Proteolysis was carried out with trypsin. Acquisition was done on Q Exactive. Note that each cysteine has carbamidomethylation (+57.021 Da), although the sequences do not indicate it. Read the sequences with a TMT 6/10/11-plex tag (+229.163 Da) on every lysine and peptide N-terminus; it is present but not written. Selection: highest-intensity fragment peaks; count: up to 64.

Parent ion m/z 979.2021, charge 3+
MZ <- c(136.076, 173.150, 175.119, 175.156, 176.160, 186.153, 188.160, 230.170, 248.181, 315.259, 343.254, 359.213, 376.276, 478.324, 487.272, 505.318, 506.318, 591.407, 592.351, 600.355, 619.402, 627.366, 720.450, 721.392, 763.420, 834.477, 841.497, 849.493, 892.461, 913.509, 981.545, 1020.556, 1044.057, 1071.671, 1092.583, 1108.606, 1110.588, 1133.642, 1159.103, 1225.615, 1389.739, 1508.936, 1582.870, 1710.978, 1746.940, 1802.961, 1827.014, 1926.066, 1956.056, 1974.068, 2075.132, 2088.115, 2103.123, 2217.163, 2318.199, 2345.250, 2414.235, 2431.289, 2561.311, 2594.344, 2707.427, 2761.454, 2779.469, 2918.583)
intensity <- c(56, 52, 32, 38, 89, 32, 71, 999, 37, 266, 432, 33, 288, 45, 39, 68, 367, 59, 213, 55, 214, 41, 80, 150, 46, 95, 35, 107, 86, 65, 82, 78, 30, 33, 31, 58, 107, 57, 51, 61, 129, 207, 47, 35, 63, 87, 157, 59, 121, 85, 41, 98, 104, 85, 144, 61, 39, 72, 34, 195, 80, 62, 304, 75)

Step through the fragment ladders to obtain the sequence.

Converting the precursor at m/z 979.2021 (3+) to neutral mass gives 2934.584 Da.

y series, C-terminal residue first, counted from water plus a proton (19.018):
y1 376.276: +357.258 = K(+229.16)
y2 505.318: +129.042 = E
y3 592.351: +87.033 = S
y4 721.392: +129.041 = E
y5 834.477: +113.085 = L/I
y6 981.545: +147.068 = F
y7 1110.588: +129.043 = E
y8 1225.615: +115.027 = D
y9 1582.870: +357.255 = K(+229.16)
y11 1802.961: +220.091 = a mass that would fit G + Y
MH+ minus the last y ion: 1132.63 = an unassigned stretch

Reading the b ions from the N-terminus, with a proton (1.007) as the start:
b1 343.254: +342.247 = L/I with the terminal +229.16
b2 506.318: +163.064 = Y
b3 619.402: +113.084 = L/I
b4 720.450: +101.048 = T
b5 849.493: +129.043 = E
b7 1020.556: +171.063 = a mass that would fit G + N
b8 1133.642: +113.086 = L/I
b? 1710.978: +577.336 = an unassigned stretch
b? 2431.289: +720.311 = an unassigned stretch
Spacing between the final b ion and MH+ minus water: 486.29 = a mass that would fit E + K(+229.16)

That gives LYLTE[171.063]L[220.091]KDEFLESEK; these steps do not settle the rest. Read L as L or I.

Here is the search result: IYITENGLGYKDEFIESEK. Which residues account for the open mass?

171.063 = NG (calculated 171.064)
220.091 = GY (calculated 220.085)
Total: 2934.583 Da calculated, 2934.584 Da from the precursor.

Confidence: 99%
Marked peaks:
230.170 tag ion
343.254 b1
506.318 b2
376.276 y1
315.259 a1
619.402 b3
592.351 y3
721.392 y4
849.493 b5
1110.588 y7
834.477 y5
1802.961 y11
981.545 y6
720.450 b4
1020.556 b7
2431.289 b17
505.318 y2
913.509 b12^2
1225.615 y8
591.407 a3
1133.642 b8
136.076 imm. Y
1159.103 y16^2
1582.870 y9
478.324 a2
2414.235 b17-17
1710.978 b11
1092.583 y7-18
1044.057 y14^2